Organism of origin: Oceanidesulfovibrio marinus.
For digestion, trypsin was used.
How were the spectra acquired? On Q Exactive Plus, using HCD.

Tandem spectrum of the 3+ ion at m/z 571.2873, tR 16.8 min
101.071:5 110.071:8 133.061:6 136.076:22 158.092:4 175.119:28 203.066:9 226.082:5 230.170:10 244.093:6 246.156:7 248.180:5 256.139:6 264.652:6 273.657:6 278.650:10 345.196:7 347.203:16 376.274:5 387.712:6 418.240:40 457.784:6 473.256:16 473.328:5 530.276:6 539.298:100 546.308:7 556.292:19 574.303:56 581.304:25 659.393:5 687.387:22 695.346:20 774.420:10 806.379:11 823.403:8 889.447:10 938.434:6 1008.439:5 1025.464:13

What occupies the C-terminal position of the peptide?
Arginine, written R.

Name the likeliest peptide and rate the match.
[+229.1629]-DQTLSDQNYATAR [near certain]

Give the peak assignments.
y1 = 175.119; y2 = 246.156; y3 = 347.203; y4 = 418.240; y5 = 581.304; y6 = 695.346; y7 = 823.403; y8 = 938.434; y9 = 1025.464; b1 = 345.196; b2 = 473.256; b3 = 574.303; b4 = 687.387; b5 = 774.420; b6 = 889.447; y1-NH3 = 158.092; y7-NH3 = 806.379; y9-NH3 = 1008.439; b3-H2O = 556.292; a3 = 546.308; a4 = 659.393; internal SD = 203.066; internal DQ = 244.093; imm(Q) = 101.071; imm(Y) = 136.076; tag ion = 230.170

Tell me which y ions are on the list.
y1, y2, y3, y4, y5, y6, y7, y8 and y9.

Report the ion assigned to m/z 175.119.
m/z 175.119 is labelled y1, which refers to the last residue (R), charge 1+.